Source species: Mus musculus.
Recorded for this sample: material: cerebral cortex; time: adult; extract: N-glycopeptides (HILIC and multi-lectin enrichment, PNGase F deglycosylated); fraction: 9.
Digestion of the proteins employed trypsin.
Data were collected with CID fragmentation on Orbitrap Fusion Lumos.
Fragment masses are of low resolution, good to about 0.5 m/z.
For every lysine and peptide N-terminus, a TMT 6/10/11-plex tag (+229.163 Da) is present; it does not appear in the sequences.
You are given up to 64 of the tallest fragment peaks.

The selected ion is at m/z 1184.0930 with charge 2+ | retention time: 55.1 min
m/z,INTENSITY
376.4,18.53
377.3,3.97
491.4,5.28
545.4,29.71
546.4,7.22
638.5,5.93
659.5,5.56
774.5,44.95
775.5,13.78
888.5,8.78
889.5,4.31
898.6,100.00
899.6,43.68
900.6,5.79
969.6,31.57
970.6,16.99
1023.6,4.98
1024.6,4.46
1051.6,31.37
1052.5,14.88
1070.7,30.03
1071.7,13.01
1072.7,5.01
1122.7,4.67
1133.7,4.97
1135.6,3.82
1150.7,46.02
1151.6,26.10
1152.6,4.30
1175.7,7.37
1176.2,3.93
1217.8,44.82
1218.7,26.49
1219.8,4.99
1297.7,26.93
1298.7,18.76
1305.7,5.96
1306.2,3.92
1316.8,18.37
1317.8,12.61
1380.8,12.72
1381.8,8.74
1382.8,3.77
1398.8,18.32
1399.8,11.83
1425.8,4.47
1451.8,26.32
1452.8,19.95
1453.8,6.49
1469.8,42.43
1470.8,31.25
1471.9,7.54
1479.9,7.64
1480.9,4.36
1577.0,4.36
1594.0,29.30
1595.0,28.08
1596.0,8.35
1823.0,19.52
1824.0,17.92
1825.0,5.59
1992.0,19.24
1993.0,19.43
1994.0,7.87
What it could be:
1. SLDNDNYVFTAPYFN[Deamidated]K, 0.99
Chemical formula: C104[13C]8H161N21[15N]2O33 | Calculated monoisotopic mass: 2366.1836 Da | Precursor mass error: -5.1 ppm | Share of listed intensity explained: 91% | Bonds covered: 12 of 15 | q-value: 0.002 | From protein: Voltage-dependent calcium channel subunit alpha-2/delta-1 (Cacna2d1, O08532) | Taxon: Mus musculus
Explained peaks: 376.4 is y1 | 377.3 is y1 M+1 | 491.4 is y2 | 545.4 is b3 | 546.4 is b3 M+1 | 638.5 is y3 | 659.5 is b4 | 774.5 is b5 | 775.5 is b5 M+1 | 888.5 is b6 | 889.5 is b6 M+1 | 898.6 is y5 | 899.6 is y5 M+1 | 969.6 is y6 | 970.6 is y6 M+1 | 1023.6 is a7 | 1051.6 is b7 | 1052.5 is b7 M+1 | 1070.7 is y7 | 1071.7 is y7 M+1 | 1122.7 is a8 | 1133.7 is b8-NH3 | 1150.7 is b8 | 1151.6 is b8 M+1 | 1217.8 is y8 | 1218.7 is y8 M+1 | 1297.7 is b9 | 1298.7 is b9 M+1 | 1316.8 is y9 | 1317.8 is y9 M+1 | 1380.8 is b10-H2O | 1381.8 is b10-H2O M+1 | 1398.8 is b10 | 1399.8 is b10 M+1 | 1451.8 is b11-H2O | 1452.8 is b11-H2O M+1 | 1469.8 is b11 | 1470.8 is b11 M+1 | 1479.9 is y10 | 1480.9 is y10 M+1 | 1577.0 is y11-NH3 | 1594.0 is y11 | 1595.0 is y11 M+1 | 1823.0 is y13 | 1824.0 is y13 M+1 | 1992.0 is b15 | 1993.0 is b15 M+1